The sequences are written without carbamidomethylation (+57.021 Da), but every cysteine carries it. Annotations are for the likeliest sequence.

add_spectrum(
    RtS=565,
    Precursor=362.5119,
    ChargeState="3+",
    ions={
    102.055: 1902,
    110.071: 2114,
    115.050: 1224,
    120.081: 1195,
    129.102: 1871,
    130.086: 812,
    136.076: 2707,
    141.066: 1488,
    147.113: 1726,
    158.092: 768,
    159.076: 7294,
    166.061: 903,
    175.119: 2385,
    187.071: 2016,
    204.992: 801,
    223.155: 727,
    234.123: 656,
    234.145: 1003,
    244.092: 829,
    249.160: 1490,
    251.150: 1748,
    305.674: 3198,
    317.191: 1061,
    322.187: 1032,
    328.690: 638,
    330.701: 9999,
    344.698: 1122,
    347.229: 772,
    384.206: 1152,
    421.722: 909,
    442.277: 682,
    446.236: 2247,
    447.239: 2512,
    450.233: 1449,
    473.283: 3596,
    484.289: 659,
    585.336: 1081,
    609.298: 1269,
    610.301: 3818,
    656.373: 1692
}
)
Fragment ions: 147.113 y1 +K | 234.145 y2 +S | 347.229 y3 +L | 484.289 y4 +H | 585.336 y5 +T | 656.373 y6 +A | 328.690 y6 2+ | 421.722 y8 2+ +GE | 450.233 y9 2+ +G | 187.071 b2 +DA | 244.092 b3 +G | 129.102 y1-H2O | 130.086 y1-NH3 | 384.206 y7-H2O 2+ | 159.076 a2 | 102.055 E immonium | 110.071 H immonium
Call: DAGGEATHLSK - very strong, 99%
Modifications: none; Molecular formula: C44H72N14O18; Monoisotopic mass: 1084.5149 Da; Mass error: -0.9 ppm; Explained intensity: 37%; Cleavages seen: 8 of 10; Neutral mass: 1084.514 Da; Order taken from the database: D1-A2, G4-E5

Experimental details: The protein sample was treated with trypsin for digestion. The measurements used Orbitrap Exploris 480 as the mass spectrometer and HCD for fragmentation.